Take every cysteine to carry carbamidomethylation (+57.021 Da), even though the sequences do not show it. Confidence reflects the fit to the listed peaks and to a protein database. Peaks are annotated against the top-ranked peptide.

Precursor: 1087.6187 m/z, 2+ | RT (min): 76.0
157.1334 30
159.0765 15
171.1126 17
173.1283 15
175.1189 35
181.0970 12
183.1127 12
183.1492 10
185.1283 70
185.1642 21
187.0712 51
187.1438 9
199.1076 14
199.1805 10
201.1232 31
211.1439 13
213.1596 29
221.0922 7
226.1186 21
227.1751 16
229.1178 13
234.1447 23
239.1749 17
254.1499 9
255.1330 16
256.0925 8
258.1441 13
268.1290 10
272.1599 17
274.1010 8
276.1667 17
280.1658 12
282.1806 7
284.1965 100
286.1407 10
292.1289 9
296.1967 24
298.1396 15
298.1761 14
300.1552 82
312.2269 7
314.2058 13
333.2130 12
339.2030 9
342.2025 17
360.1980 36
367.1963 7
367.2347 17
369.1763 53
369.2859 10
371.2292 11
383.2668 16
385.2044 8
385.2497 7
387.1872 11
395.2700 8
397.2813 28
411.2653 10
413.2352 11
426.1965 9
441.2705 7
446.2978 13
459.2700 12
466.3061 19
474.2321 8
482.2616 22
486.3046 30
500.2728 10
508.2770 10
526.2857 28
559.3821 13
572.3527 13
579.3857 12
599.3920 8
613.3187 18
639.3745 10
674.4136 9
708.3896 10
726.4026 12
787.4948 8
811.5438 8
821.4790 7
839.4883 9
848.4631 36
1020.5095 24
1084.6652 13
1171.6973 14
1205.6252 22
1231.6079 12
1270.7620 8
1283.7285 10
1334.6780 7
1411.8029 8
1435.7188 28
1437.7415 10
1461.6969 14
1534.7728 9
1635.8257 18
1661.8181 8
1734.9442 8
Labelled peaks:
y2 +SK: 234.14
y3 +V: 333.21
y4 +L: 446.30
y5 +L: 559.38
y6 +D: 674.41
y7 +L: 787.49
y10 +PTV: 1084.67
y11 +S: 1171.70
y12 +V: 1270.76
b2 +DA: 187.07
b3 +L: 300.16
b4 +L: 413.24
b5 +S: 500.27
b5-H2O: 482.26
a2: 159.08
a3: 272.16
Putative peptide: DALLSLGYAVSPTVLDLLVSK (confidence 99%)
Chemical formula: C100H168N22O31
Precursor mass error: -0.8 ppm
Intensity explained: 19%
Cleavages seen: 13 of 20
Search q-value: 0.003
Residues the ladder does not order: D1-A2, L6-A9, P12-V14, S20-K21

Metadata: Enzyme: trypsin. The technique used to fragment the peptides was HCD.